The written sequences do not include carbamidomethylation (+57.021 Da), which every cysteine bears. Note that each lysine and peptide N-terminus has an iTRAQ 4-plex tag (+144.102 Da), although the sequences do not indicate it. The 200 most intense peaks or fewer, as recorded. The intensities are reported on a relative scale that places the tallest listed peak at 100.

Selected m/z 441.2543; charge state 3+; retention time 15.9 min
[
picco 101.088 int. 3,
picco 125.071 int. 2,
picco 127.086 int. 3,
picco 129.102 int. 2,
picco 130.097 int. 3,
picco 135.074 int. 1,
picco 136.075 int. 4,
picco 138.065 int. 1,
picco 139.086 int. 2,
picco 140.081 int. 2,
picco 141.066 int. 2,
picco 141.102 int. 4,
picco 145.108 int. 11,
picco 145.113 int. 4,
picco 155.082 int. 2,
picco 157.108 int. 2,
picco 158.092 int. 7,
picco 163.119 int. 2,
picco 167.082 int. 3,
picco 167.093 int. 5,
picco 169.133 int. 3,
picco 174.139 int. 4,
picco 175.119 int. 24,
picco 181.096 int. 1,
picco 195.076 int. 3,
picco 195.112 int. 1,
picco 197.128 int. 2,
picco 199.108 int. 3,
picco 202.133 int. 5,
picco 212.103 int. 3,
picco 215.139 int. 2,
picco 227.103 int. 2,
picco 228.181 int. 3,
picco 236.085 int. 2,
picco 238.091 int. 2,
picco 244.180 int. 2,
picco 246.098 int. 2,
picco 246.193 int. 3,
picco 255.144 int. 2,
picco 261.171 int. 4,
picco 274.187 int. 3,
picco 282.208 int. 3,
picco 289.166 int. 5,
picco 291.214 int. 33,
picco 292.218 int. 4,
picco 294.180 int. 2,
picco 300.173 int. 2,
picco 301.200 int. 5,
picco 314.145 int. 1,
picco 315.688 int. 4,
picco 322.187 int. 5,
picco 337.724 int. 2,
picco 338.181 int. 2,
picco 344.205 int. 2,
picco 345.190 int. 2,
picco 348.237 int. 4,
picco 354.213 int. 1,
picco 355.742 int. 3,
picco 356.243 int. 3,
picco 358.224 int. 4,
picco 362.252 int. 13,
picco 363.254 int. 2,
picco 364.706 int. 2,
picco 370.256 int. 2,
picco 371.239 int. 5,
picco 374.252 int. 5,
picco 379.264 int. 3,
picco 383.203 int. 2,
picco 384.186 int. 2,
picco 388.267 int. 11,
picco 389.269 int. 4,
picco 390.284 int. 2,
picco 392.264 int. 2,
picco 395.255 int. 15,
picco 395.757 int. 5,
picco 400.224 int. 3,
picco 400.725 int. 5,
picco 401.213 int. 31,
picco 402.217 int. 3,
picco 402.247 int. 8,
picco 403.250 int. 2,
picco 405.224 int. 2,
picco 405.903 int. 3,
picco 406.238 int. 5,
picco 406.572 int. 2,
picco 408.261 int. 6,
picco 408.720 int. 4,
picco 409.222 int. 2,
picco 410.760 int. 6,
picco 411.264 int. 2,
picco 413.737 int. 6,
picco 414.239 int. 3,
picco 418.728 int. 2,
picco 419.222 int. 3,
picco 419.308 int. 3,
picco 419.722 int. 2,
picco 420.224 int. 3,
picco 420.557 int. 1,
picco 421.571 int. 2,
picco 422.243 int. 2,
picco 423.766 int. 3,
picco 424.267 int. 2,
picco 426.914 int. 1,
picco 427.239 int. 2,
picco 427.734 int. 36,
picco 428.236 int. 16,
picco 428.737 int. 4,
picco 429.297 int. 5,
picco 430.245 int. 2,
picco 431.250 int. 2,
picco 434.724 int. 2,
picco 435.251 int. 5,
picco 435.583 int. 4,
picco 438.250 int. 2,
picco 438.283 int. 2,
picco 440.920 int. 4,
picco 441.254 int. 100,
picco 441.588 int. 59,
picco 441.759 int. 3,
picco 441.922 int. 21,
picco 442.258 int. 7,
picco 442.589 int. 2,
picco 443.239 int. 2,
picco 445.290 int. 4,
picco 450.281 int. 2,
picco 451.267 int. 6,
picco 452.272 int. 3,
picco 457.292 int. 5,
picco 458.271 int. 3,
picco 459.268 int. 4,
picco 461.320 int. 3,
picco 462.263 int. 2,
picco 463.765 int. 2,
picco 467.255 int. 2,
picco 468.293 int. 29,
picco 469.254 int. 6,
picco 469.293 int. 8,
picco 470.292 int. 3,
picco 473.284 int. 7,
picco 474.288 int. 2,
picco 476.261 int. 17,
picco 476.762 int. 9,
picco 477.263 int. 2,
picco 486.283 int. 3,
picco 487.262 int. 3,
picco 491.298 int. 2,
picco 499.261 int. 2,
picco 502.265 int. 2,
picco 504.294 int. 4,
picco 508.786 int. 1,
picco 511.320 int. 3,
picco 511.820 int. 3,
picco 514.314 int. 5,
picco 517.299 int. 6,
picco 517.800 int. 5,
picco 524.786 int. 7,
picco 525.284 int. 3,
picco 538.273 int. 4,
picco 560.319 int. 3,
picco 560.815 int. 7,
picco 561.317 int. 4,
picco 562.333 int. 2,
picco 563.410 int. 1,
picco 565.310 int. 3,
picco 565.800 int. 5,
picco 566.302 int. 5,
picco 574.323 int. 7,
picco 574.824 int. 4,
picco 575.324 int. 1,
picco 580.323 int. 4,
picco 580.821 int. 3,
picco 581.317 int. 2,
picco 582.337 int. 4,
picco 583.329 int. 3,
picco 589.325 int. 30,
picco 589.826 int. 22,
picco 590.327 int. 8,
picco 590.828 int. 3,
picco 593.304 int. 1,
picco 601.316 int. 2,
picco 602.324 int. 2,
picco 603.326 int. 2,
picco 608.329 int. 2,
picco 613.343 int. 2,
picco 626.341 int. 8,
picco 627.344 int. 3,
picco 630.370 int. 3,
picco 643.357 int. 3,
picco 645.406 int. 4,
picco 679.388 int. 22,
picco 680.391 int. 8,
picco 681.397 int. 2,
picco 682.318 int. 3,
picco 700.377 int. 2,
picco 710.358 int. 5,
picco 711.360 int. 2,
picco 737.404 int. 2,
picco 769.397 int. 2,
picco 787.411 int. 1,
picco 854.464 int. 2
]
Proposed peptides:
1) GSPTRPNPPVR - 0.99
Chemical formula: C54[13C]3H96N19[15N]O16 | Taxon: Homo sapiens | Precursor neutral mass: 1320.741 Da | Order not fixed by the main ion series: P3-T4
Identified fragments:
441.25: parent^3+
441.59: parent^3+ 13C
427.73: b7^2+
468.29: y4
175.12: y1
679.39: y6
441.92: parent^3+ 13C2
476.26: b8^2+
428.24: b7^2+ 13C
476.76: b8^2+ 13C
469.29: y4 13C
626.34: b5-NH3
680.39: y6 13C
574.32: b10^2+
524.79: b9^2+
560.82: y10^2+
442.26: parent^3+ 13C3
158.09: y1-NH3
517.30: y9^2+
469.25: b4-H2O
451.27: y4-NH3
566.30: int PTRPN
289.17: b2
371.24: y3
202.13: b1
565.80: b10-NH3^2+
322.19: b5^2+
435.25: parent-H2O^3+
517.80: y9^2+ 13C
428.74: b7^2+ 13C2
582.34: y5
561.32: y10^2+ 13C
358.22: a3
261.17: a2
574.82: b10^2+ 13C
435.58: parent-H2O^3+ 13C
174.14: a1
459.27: a4
419.22: b7-NH3^2+
525.28: b9^2+ 13C
643.36: b5
627.34: b5-NH3 13C
565.31: y5-NH3
274.19: y2
487.26: b4
452.27: y4-NH3 13C
470.29: y4 13C2
450.28: y4-H2O
477.26: b8^2+ 13C2
157.11: y1-H2O
681.40: y6 13C2
854.46: b7
419.72: b7-NH3^2+ 13C
467.26: b8-H2O^2+
294.18: int PPV
418.73: b7-H2O^2+
575.32: b10^2+ 13C2
508.79: y9-NH3^2+
354.21: y3-NH3

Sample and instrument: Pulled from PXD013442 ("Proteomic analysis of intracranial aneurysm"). Organism of origin: Homo sapiens. Sample details: material: brain vessel tissue; groups in itraq mix: control and three intracranial aneurysm subgroups (pooled). The protein sample was treated with trypsin for digestion. Instrument and fragmentation method: LTQ Orbitrap, HCD.